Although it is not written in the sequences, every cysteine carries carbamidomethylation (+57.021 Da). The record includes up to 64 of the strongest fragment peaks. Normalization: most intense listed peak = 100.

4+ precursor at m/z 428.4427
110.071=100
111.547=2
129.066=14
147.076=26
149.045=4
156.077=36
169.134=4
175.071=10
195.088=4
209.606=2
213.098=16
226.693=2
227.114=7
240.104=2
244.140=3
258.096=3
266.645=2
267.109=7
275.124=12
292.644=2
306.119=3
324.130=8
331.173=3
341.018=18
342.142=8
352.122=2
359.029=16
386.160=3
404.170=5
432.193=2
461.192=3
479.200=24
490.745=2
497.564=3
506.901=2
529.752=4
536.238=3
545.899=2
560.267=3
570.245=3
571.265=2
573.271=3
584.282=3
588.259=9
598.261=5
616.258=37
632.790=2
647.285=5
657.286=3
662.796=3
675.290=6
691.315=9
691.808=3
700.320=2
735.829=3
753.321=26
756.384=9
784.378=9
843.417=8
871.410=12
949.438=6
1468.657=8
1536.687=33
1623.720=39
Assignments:
156.077 y1 +H
213.098 y2 +G
342.142 y3 +E
479.200 y4 +H
240.104 y4²⁺
616.258 y5 +H
753.321 y6 +H
949.438 y8 +PV
647.285 y11²⁺ +PCS
1536.687 y13 +SR
1623.720 y14 +S
175.071 b2 +SS
209.606 b4²⁺ +SR
675.290 b6 +PC
195.088 y2-H2O
324.130 y3-H2O
461.192 y4-H2O
147.076 a2
244.140 internal-SR
267.109 internal-HE
275.124 internal-HH
331.173 internal-SSR
386.160 internal-HHE-H2O
404.170 internal-HHE
110.071 imm H
Candidate: SSSRPCSPVHHHEGH
Estimated probability: 0.99
Mass error: -1.4 ppm
Backbone bonds with an ion: 11 of 14
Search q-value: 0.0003
Order taken from the database: S3-R4, P5-C6, P8-V9

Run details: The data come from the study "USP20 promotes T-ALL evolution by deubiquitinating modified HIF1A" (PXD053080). Source species: Homo sapiens. The proteins underwent trypsin digestion. Instrument used: Orbitrap Exploris 480. Multiply charged fragments may be listed at their singly charged m/z, since the data were charge-deconvoluted.